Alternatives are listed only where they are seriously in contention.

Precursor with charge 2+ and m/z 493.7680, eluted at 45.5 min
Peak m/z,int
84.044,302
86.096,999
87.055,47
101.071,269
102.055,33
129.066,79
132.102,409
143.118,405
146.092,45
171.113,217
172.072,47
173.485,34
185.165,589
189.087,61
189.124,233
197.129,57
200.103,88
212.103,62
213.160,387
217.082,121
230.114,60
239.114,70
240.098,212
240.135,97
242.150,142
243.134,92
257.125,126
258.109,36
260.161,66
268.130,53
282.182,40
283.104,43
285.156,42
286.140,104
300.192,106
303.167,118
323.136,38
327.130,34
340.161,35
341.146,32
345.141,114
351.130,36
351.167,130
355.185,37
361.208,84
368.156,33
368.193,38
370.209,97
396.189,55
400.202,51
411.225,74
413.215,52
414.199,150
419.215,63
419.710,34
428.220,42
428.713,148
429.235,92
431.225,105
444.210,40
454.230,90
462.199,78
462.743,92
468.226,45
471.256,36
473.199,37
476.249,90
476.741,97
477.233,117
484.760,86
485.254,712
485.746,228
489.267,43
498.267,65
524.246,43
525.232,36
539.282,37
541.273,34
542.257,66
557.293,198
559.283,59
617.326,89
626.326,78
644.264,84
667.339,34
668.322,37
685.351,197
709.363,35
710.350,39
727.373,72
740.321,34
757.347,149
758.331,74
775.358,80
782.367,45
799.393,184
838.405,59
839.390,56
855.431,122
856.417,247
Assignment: GLAQQQTQL
Confidence: 99%
Modified residues: none | Elemental formula: C41H71N13O15 | Calculated mass: 985.5193 Da | Precursor mass error: +2.2 ppm | Matched intensity: 41% | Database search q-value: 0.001 | Observed mass: 985.521 Da
Fragment matches: 132.102 -> y1, 260.161 -> y2, 361.208 -> y3, 489.267 -> y4, 617.326 -> y5, 171.113 -> b2, 242.150 -> b3, 370.209 -> b4, 498.267 -> b5, 626.326 -> b6, 727.373 -> b7, 855.431 -> b8, 243.134 -> y2-NH3, 471.256 -> y4-H2O, 799.393 -> y7-NH3, 709.363 -> b7-H2O, 710.350 -> b7-NH3, 838.405 -> b8-NH3, 143.118 -> a2, 484.760 -> precursor-H2O++, 485.254 -> precursor-NH3++, 84.044 -> imm Q-NH3, 86.096 -> imm L/I, 101.071 -> imm Q

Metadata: Organism of origin: Homo sapiens. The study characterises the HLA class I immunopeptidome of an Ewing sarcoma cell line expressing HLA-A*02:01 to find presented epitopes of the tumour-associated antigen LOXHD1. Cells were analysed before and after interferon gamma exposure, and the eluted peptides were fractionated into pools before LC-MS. Undigested sample; no protease applied. Instrument: Orbitrap Fusion, HCD.